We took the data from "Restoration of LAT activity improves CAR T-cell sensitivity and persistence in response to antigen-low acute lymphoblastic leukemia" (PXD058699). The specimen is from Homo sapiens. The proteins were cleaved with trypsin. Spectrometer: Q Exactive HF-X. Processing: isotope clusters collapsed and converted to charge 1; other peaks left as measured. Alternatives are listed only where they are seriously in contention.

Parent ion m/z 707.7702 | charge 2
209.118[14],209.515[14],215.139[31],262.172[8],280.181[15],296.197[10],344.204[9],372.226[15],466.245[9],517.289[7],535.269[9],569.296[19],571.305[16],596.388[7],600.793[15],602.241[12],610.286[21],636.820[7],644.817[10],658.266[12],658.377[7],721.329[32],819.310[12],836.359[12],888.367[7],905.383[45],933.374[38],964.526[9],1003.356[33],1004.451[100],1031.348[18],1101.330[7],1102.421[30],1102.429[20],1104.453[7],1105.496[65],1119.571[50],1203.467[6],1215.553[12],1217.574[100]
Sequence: LTVS(ph)DGES(ph)GEEK(+4) - 99%
PTMs: phosphorylation on S4, phosphorylation on S8 and a SILAC label on K12
Chemical formula: C50H81[2H]4N13O30P2
Calculated mass: 1413.5252 Da
Error: +0.5 ppm
Explained intensity: 26%
Protein match: Transcriptional regulator ATRX (ATRX, P46100)
Location: 1345-1356
Taxon: Homo sapiens
Measured neutral mass: 1413.526 Da
Annotated peaks: b(2) (215.139), y(2)-18 (262.172), y(2) (280.181), b(3)-18 (296.197), y(4) (466.245), y(5)-98 (535.269), y(11)-98^2 (602.241), y(7)-98 (721.329), y(7) (819.310), y(8)-98 (836.359), y(9)-98 (1003.356), y(9) (1101.330), y(10)-98 (1102.421), y(11)-98 (1203.467)